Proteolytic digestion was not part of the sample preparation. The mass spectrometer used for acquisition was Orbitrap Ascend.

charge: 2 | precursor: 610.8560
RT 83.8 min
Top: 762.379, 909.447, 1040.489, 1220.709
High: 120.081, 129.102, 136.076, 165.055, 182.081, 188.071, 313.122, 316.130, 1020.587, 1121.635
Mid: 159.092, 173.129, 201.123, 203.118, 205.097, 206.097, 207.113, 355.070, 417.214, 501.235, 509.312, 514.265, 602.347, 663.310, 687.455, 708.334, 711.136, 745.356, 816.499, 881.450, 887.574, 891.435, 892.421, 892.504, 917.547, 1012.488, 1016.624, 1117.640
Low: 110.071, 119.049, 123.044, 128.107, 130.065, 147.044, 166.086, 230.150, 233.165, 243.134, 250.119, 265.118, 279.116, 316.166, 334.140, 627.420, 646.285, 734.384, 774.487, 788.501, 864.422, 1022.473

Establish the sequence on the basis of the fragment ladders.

Since the precursor at m/z 610.8560 has charge 2+, its neutral mass is 1219.697 Da.

Beginning at water plus a proton (19.018), read the y ions from the C-terminus:
y1 205.097: +186.079 = W
y2 334.140: +129.043 = E
y? 1020.587: +686.447 = a stretch that the mass alone does not identify
y? 1121.635: +101.048 = T
From: last y ion; to: whole peptide (MH+); difference: 99.07 = V

The b ions, taken from the N-terminus, build up from a proton (1.007):
b2 201.123: +200.116 = a gap, perhaps L/I + S, or T + V
b? 627.420: +426.297 = a stretch that the mass alone does not identify
b? 774.487: +147.067 = F
b? 887.574: +113.087 = L/I
b? 1016.624: +129.050 = E
Subtracting water and the last b ion from MH+: 186.07 = W

Combined: VT<gap 426.297>FLEW. These steps give only the mass of each gap. Leu and Ile weigh the same, so both are written L.

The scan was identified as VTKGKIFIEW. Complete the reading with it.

KGKI accounts for the 426.297 gap (calc. 426.295).
The whole peptide comes to 1219.696 Da, against 1219.697 measured.

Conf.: very strong, 99%
Ion assignments: 120.081 (imm(F)); 159.092 (imm(W)); 173.129 (a(2)); 201.123 (b(2)); 205.097 (y(1)); 316.130 (y(2)-H2O); 334.140 (y(2)); 602.347 (prec-NH3++); 627.420 (b(6)); 774.487 (b(7)); 887.574 (b(8)); 1016.624 (b(9)); 1020.587 (y(8)); 1121.635 (y(9)); 1220.709 (prec)
Probable second peptide in the scan: KSFEGNVFMY/2 at m/z 611.29, with 182.081 (y(1)); 313.122 (y(2)); 663.310 (b(6)); 762.379 (b(7)); 909.447 (b(8)); 1040.489 (b(9))